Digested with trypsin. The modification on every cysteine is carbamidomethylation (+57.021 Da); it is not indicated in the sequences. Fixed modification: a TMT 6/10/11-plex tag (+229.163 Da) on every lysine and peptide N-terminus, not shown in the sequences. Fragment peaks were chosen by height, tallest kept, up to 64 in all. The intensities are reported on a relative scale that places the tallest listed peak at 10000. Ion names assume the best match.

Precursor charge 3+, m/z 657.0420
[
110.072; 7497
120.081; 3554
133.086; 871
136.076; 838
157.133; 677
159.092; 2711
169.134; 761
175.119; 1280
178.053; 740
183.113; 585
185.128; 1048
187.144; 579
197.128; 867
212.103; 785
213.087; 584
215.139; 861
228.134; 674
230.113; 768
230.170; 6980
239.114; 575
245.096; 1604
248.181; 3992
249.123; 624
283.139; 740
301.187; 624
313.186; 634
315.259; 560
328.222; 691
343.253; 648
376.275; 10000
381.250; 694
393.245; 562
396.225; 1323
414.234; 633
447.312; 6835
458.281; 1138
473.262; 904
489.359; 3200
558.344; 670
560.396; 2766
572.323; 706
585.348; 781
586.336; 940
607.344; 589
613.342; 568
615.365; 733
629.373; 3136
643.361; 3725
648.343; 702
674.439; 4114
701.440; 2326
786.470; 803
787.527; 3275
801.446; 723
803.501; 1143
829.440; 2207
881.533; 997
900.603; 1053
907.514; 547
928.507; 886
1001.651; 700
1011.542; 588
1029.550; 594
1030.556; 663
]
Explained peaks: 376.275 = y1, 489.359 = y2, 803.501 = y4, 343.253 = b1, 458.281 = b2, 643.361 = b4, 829.440 = b5, 928.507 = b6, 1029.550 = b7, 786.470 = y4-17, 1011.542 = b7-18, 315.259 = a1, 615.365 = a4, 801.446 = a5, 110.072 = immonium H, 159.092 = immonium W, 230.170 = tag ion, 1030.556 = b7 M+1
Assignment: IDGQWVTHQWLK (prob. 0.99)
Chemical formula: C87[13C]8H143N21[15N]2O22
Theoretical neutral mass: 1968.0987 Da
Error: +2.8 ppm
Share of listed intensity explained: 43%
Backbone bonds with an ion: 9 of 11
Measured neutral mass: 1968.104 Da
Order not fixed by the main ion series: G3-Q4, Q9-W10